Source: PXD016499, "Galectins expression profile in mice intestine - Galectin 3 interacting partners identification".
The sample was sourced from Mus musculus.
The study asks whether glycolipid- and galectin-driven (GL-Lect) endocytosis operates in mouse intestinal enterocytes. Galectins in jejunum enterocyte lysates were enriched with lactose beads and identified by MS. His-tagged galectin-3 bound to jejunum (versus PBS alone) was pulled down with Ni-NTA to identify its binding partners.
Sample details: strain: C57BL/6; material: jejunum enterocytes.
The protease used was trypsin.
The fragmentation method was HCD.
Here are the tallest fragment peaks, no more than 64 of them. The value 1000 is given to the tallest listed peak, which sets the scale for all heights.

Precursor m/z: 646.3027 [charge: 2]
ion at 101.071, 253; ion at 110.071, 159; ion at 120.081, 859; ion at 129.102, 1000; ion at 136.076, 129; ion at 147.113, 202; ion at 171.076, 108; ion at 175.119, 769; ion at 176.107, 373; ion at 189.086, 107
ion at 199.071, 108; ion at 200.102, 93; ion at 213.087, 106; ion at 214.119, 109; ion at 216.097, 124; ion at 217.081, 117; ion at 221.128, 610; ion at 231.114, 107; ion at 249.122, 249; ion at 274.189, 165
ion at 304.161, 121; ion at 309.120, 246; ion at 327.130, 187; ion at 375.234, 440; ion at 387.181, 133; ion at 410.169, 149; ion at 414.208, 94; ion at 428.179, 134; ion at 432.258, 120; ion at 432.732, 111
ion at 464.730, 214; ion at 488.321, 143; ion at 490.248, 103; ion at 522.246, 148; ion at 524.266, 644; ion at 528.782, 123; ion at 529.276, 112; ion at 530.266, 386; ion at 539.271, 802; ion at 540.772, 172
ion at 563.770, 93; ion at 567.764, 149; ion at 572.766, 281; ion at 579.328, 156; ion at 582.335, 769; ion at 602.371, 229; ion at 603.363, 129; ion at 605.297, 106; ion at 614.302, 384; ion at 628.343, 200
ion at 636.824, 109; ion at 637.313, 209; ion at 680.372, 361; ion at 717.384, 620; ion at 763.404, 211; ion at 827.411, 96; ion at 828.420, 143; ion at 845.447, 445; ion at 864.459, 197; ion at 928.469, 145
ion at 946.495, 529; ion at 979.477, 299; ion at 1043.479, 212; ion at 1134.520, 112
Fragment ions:
| m/z | ion |
|---|---|
| 175.119 | y1 |
| 304.161 | y2 |
| 432.258 | y3 |
| 579.328 | y4 |
| 680.372 | y5 |
| 827.411 | y6 |
| 414.208 | y6++ |
| 928.469 | y7 |
| 464.730 | y7++ |
| 1043.479 | y8 |
| 522.246 | y8++ |
| 572.766 | y9++ |
| 249.122 | b2 |
| 763.404 | y6-CH4SO |
| 864.459 | y7-CH4SO |
| 432.732 | y7-CH4SO++ |
| 490.248 | y8-CH4SO++ |
| 540.772 | y9-CH4SO++ |
| 563.770 | y9-H2O++ |
| 231.114 | b2-H2O |
| 221.128 | a2 |
| 614.302 | prec-CH4SO++ |
| 120.081 | imm. F |
Hits:
* FTDTM[+15.9949]TFKER, 99%
Theoretical neutral mass: 1290.5914 Da; Precursor error: -0.5 ppm; Backbone bonds with an ion: 9 of 9; From protein: UDP-glucuronosyltransferase 1A7 (Ugt1a7, Q6ZQM8); Location: 198-207; Order taken from the database: none